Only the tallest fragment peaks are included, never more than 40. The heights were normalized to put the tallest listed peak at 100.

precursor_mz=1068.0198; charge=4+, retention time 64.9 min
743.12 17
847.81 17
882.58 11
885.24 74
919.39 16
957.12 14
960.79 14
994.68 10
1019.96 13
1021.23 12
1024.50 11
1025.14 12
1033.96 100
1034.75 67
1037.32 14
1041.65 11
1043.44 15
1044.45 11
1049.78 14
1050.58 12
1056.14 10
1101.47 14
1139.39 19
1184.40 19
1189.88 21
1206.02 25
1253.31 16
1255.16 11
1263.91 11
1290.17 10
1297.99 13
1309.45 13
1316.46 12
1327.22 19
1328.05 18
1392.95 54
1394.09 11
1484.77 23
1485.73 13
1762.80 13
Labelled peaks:
b14++ 847.81
b16++ +GS 919.39
b18++ +VE 1033.96
b22++ 1253.31
b23+++ +F 885.24
y10-NH3 1184.40
b18-H2O++ 1024.50
Sequence: TQLEHILLRPDTYIGSVEPLTQFMWVYDEDVGMNCR
Confidence: 60%
Precursor neutral mass: 4268.050 Da

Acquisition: The sample derives from Homo sapiens. Sample details: strain: HEK293 (protein source); material: recombinant deubiquitinated TOP2B protein, gel band; method: nano C18 LC-MS/MS, LTQ-Orbitrap Velos Pro, CID top-10. The proteins had been digested by trypsin. The experiment used CID for fragmentation. The fragment scans are low resolution (about ±0.5 m/z).